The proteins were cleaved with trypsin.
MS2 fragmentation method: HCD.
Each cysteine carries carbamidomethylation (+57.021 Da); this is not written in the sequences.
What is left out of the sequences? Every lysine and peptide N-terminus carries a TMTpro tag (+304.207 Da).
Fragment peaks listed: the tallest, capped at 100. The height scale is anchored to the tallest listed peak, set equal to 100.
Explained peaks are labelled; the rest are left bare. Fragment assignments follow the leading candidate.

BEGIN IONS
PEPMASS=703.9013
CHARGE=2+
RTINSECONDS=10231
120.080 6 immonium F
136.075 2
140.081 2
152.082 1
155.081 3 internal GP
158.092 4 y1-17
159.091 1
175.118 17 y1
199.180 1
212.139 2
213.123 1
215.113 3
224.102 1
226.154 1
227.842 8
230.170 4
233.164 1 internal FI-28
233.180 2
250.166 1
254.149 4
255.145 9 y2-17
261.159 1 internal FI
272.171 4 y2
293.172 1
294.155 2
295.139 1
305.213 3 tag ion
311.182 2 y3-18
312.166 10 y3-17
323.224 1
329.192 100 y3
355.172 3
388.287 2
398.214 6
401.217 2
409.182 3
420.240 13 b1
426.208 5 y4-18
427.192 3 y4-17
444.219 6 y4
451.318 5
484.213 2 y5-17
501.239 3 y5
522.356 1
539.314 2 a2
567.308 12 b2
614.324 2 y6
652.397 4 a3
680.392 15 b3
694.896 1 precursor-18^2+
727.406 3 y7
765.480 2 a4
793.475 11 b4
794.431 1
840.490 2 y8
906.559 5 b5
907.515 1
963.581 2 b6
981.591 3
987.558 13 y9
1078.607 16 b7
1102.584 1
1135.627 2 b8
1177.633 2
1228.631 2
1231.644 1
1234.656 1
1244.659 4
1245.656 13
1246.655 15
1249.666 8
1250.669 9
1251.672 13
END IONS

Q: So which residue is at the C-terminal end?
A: That is arginine (R).

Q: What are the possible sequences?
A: DFIILGN(+0.98)GPR
ID confidence: firm

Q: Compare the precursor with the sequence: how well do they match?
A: Referenced to the computed m/z of 703.9018, the error is -0.7 ppm.

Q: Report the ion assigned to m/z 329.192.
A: m/z 329.192 is assigned as y3, that is, the last 3 residues (GPR), charge 1+.

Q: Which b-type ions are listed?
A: b1, b2, b3, b4, b5, b6, b7 and b8.